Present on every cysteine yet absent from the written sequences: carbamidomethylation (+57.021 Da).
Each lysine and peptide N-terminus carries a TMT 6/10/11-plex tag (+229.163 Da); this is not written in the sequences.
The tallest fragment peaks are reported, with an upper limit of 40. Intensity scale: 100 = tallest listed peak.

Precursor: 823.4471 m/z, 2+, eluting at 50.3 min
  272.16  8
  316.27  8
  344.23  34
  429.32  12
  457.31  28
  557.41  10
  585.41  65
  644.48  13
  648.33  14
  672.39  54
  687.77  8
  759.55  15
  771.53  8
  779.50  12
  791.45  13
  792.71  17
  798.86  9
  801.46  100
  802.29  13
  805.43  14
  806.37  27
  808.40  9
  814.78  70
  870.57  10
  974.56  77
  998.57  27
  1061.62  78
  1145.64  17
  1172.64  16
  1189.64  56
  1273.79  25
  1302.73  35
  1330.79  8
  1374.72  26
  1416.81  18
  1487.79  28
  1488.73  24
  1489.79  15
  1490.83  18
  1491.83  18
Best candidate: NLQSPTQFQTPR (0.99)
Modifications: only the fixed ones; Chemical formula: C69[13C]4H117N20[15N]O22; Monoisotopic mass: 1644.8787 Da; Matched intensity: 65%; Protein match: Serine/threonine-protein kinase ULK1 (ULK1, O75385); Protein positions: 447-458; Taxon: Homo sapiens; Neutral mass: 1644.880 Da
Assignments: 272.16 y2+ +PR, 648.33 y5+ +FQT, 974.56 y8+ +PTQ, 1061.62 y9+ +S, 1189.64 y10+ +Q, 1302.73 y11+ +L, 344.23 b1+ +N, 457.31 b2+ +L, 585.41 b3+ +Q, 672.39 b4+ +S, 870.57 b6+ +PT, 998.57 b7+ +Q, 1145.64 b8+ +F, 1273.79 b9+ +Q, 1374.72 b10+ +T, 1172.64 y10-NH3+, 316.27 a1+, 429.32 a2+, 557.41 a3+, 644.48 a4+, 814.78 p-H2O++

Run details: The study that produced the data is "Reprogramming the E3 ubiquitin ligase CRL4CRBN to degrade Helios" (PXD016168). Sample source (organism): Homo sapiens. Sample details: run type: fraction series; strain: Jurkat; material: cells; health: T-cell acute lymphoblastic leukemia cell line; time: 4 hours; tmt channels: vehicle (DMSO) x3, ALV1 1 µM, ALV2 1 µM; fraction: 9. Digestion protease: trypsin. Data were collected with CID fragmentation on Orbitrap Fusion Lumos. Fragment m/z values are accurate only to about 0.5.